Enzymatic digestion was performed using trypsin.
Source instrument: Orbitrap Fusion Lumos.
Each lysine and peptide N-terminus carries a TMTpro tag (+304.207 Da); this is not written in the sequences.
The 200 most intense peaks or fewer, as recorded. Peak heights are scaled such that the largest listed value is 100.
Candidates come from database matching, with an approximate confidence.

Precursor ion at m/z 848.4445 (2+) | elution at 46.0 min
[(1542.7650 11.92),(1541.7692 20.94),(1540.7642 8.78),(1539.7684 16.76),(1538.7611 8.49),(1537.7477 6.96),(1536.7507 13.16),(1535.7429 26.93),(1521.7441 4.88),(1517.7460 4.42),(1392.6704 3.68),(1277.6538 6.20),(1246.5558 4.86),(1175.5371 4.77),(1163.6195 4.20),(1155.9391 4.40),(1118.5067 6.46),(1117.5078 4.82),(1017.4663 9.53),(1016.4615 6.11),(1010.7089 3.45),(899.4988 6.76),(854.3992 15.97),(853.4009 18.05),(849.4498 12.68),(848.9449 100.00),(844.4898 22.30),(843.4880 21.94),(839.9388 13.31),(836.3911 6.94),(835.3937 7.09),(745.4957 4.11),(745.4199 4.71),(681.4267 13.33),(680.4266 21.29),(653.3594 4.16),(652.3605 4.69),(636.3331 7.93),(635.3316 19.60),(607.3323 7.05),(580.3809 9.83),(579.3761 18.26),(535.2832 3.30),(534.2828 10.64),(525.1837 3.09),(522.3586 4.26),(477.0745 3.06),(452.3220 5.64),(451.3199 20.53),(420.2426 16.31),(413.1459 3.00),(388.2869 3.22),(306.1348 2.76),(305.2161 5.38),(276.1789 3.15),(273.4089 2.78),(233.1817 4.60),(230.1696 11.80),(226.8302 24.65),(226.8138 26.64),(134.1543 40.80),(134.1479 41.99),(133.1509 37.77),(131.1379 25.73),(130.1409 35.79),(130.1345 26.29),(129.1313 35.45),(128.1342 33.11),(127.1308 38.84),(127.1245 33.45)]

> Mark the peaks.
  134.1479 reporter ion
  134.1543 reporter ion
  127.1308 reporter ion
  133.1509 reporter ion
  130.1409 reporter ion
  129.1313 reporter ion
  127.1245 reporter ion
  128.1342 reporter ion
  130.1345 reporter ion
  131.1379 reporter ion
  844.4898 y5 13C
  843.4880 y5
  680.4266 y4
  451.3199 y1
  635.3316 b3
  579.3761 y3
  853.4009 b4
  420.2426 b1
  854.3992 b4 13C
  681.4267 y4 13C
  839.9388 parent-17^2+
  534.2828 b2
  580.3809 y3 13C
  636.3331 b3 13C
  835.3937 b4-18
  607.3323 a3
  836.3911 b4-18 13C
  1118.5067 b6 13C
  1016.4615 b5
  452.3220 y1 13C
  305.2161 cleaved tag
  1117.5078 b6
  522.3586 y2
  535.2832 b2 13C

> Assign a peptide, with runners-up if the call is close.
DNTW(diox)YTGAK (confidence 0.90)

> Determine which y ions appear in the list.
y1, y2, y3, y4 and y5.

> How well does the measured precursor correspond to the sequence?
The theoretical m/z is 848.4453, which gives an error of -1.0 ppm.

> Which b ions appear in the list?
b1, b2, b3, b4, b5 and b6.

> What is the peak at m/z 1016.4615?
Ion: b5. m/z: 1016.4615. Corresponds to the first 5 residues (DNTWY), charge 1+.